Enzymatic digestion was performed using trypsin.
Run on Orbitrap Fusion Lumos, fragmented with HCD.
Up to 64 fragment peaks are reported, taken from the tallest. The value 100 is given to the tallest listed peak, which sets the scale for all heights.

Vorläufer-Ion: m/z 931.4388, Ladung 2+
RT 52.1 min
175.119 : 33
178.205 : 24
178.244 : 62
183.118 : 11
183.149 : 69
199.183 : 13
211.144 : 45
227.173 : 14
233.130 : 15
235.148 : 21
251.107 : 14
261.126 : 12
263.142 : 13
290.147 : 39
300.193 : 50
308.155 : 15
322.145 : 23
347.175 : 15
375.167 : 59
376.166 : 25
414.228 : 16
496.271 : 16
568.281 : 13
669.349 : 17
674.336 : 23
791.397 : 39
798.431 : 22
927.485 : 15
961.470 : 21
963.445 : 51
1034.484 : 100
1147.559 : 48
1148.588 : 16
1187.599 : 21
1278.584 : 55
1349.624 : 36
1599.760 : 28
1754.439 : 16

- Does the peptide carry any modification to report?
  None.

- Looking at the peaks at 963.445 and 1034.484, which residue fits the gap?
  The step is 71.039; alanine (A) has residue mass 71.037 and matches it.

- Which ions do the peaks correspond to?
  175.119 y1+
290.147 y2+
791.397 y7+
963.445 y9+
1034.484 y10+
1147.559 y11+
1278.584 y12+
1349.624 y13+
1599.760 y15+
263.142 b2+
235.148 a2+
300.193 internal SVL

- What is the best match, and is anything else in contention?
  1) YVSYAMIAGDSSVLDDR: confident